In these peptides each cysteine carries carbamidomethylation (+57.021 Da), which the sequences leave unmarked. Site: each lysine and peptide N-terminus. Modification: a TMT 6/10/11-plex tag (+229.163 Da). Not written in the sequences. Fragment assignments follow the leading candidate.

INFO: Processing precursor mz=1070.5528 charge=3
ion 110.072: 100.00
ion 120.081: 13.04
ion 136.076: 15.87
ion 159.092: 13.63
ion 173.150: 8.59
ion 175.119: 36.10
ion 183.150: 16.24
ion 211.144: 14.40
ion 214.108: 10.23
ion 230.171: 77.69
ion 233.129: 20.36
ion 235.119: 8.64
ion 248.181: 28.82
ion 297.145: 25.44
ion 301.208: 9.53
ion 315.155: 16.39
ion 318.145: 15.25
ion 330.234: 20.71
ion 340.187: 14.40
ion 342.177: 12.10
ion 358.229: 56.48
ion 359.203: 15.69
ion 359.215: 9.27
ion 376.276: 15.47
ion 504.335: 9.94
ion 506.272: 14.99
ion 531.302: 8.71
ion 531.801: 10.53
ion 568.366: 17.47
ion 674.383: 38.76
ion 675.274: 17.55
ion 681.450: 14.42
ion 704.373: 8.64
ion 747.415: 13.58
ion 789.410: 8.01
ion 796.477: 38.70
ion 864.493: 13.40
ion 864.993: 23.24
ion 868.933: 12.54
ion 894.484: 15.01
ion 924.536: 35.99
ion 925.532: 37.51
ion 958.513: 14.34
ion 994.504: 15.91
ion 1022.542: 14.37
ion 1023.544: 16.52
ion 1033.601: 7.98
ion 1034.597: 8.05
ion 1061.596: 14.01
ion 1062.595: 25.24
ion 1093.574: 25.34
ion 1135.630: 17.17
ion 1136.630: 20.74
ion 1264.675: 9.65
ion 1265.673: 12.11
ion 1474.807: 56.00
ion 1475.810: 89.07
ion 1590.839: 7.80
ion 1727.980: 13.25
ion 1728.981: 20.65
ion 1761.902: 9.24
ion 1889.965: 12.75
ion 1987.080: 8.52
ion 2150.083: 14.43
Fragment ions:
110.072 → imm. H
120.081 → imm. F
136.076 → imm. Y
175.119 → y1
183.150 → int(PL-CO)
211.144 → int(PL)
230.171 → whole tag
235.119 → int(HP)
318.145 → int(PYG)
330.234 → a1
340.187 → int(PLE)
342.177 → y3-NH3
358.229 → b1
359.203 → y3
506.272 → y4
531.302 → b7++
531.801 → b7++ iso1
568.366 → b3
681.450 → b4
704.373 → int(PLLDQH)
747.415 → y7
796.477 → b5
894.484 → y8
924.536 → b6
925.532 → b6 iso1
1022.542 → y9
1023.544 → y9 iso1
1033.601 → a7
1034.597 → a7 iso1
1061.596 → b7
1135.630 → y10
1136.630 → y10 iso1
1264.675 → y11
1265.673 → y11 iso1
1474.807 → y13
1475.810 → y13 iso1
Putative IDs:
1) QPLLDQHPYGAGNDPLEIQFGAIFPSR - 0.99
Chemical formula: C144[13C]4H222N37[15N]O42
Calculated monoisotopic mass: 3208.6508 Da
Error: -4.4 ppm
Share of listed intensity explained: 67%
Cleavages seen: 15 of 26
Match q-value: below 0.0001
Protein match: Phycobiliprotein ApcE (apcE, P28035)
Position in protein: 445-471
Precursor neutral mass: 3208.637 Da
Residues the ladder does not order: P2-L3, P8-D14, P15-L16, G21-I23, P25-S26

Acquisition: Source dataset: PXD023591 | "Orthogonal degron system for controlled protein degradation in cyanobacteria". Sample from Synechococcus elongatus PCC 7942 = FACHB-805. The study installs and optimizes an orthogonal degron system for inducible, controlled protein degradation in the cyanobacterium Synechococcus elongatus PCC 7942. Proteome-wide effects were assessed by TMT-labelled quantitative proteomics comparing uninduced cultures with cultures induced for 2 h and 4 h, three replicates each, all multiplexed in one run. The sample: strain: PCC 7942; method: TMT labelling, nanoLC-MS/MS Q Exactive HF-X, HCD DDA; mixed conditions: uninduced, 2 h induced, 4 h induced degron system (3 replicates each). The enzyme used for digestion was trypsin.